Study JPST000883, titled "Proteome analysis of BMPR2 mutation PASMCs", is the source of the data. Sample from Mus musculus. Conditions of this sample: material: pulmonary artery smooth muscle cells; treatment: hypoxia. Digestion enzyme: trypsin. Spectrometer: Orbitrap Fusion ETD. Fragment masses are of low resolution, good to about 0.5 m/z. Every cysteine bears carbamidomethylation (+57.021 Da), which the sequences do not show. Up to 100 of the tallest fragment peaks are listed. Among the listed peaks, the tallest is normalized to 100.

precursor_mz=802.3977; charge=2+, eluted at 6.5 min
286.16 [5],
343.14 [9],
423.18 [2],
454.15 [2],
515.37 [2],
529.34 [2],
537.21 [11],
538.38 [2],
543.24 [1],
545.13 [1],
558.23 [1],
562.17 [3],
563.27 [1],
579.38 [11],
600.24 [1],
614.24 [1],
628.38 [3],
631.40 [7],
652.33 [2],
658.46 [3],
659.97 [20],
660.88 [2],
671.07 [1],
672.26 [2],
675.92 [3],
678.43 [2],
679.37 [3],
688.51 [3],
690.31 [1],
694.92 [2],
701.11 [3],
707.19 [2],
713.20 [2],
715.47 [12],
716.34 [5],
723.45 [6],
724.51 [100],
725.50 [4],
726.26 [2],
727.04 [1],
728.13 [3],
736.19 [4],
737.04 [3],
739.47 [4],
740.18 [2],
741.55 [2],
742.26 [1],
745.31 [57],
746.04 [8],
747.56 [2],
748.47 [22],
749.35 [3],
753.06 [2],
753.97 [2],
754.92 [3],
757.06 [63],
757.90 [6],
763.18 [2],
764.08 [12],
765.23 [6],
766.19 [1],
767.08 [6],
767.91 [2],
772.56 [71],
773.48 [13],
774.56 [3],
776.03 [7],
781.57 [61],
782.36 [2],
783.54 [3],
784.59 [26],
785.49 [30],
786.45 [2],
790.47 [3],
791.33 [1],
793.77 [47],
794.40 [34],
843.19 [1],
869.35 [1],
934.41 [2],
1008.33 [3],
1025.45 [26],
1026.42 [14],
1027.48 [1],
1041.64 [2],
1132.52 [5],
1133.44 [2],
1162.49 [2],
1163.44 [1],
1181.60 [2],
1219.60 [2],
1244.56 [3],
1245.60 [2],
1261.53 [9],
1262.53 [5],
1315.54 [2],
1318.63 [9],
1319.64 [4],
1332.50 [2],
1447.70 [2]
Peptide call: REHRPPCAQEAPR [firm, 99%]
PTMs: only the fixed ones; Monoisotopic mass: 1602.7797 Da; Explained intensity: 33%; Bond coverage: 5 of 12; From protein: Sequestosome-1 (Sqstm1, Q64337); Neutral mass: 1602.781 Da
Identified fragments: 343.14 is y3 +APR | 1025.45 is y9 | 1318.63 is y11 +HR | 659.97 is y11++ | 724.51 is y12++ +E | 286.16 is b2 +RE | 579.38 is b4 +HR | 1132.52 is b9 | 1261.53 is b10 +E | 562.17 is b4-NH3 | 1244.56 is b10-NH3 | 715.47 is b12++ or y12-H2O++ | 793.77 is precursor-H2O++ | 563.27 is b4-NH3 isotope | 1026.42 is y9 isotope | 1133.44 is b9 isotope | 1245.60 is b10-NH3 isotope | 1262.53 is b10 isotope | 1319.64 is y11 isotope